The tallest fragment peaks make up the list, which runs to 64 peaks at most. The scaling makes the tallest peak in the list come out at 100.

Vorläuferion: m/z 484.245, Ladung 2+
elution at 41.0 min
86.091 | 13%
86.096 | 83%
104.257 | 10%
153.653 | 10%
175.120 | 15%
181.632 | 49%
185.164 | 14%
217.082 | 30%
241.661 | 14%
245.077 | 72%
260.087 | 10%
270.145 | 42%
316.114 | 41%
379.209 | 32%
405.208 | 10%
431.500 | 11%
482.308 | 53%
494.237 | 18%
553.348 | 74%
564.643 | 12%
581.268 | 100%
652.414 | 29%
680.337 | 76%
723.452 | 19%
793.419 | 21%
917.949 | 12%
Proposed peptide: SSIVSDGFR
Confidence: 0.99
Modifications: none
Molecular formula: C41H66N12O15
Matched intensity: 46%
Cleavages seen: 6 of 8
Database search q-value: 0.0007
Order not fixed by the main ion series: G7-F8
Ion assignments: 581.268 y5, 86.096 immonium L/I, 680.337 y6, 270.145 b3-18, 379.209 y3, 793.419 y7, 494.237 y4, 175.120 y1, 260.087 internal SDG

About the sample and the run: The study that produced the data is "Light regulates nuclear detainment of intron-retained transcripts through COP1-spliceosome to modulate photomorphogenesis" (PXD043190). organism=Arabidopsis thaliana. Sample details: genotype: DCS2 overexpression (YFP tag); treatment: immunoprecipitation bait DCS2 (YFP tag). Peptides were produced with trypsin as the protease. The peptide ions were fragmented by HCD; the mass spectrometer was Orbitrap Fusion.